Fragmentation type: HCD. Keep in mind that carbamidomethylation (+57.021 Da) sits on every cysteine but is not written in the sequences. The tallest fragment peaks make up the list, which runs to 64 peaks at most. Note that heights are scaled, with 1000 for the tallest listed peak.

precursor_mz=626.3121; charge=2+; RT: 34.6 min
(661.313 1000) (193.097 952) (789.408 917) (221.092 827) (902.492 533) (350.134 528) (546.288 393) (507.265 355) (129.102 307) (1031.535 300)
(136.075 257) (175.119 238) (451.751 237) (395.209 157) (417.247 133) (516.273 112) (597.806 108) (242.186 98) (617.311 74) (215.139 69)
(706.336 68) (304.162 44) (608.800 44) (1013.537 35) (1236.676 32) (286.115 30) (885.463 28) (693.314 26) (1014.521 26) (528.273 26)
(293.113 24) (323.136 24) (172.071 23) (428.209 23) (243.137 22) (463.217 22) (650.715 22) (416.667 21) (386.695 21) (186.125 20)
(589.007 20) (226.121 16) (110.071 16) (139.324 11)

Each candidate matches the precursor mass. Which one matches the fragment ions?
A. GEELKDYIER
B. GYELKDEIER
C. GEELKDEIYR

Answer: B (GYELKDEIER). The counts of b and y ions that match are 4 for A, 16 for B and 2 for C.

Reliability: 0.99
Ions assigned:
136.075: Y immonium
175.119: y1
193.097: a2
221.092: b2
242.186: internal-LK
293.113: internal-YE
304.162: y2
350.134: b3
386.695: y6-NH3++
395.209: y6++
417.247: y3
451.751: y7++
463.217: b4
507.265: y8-H2O++
516.273: y8++
528.273: y4-H2O
546.288: y4
597.806: y9++
617.311: precursor-H2O++
661.313: y5
706.336: b6
789.408: y6
885.463: y7-NH3
902.492: y7
1031.535: y8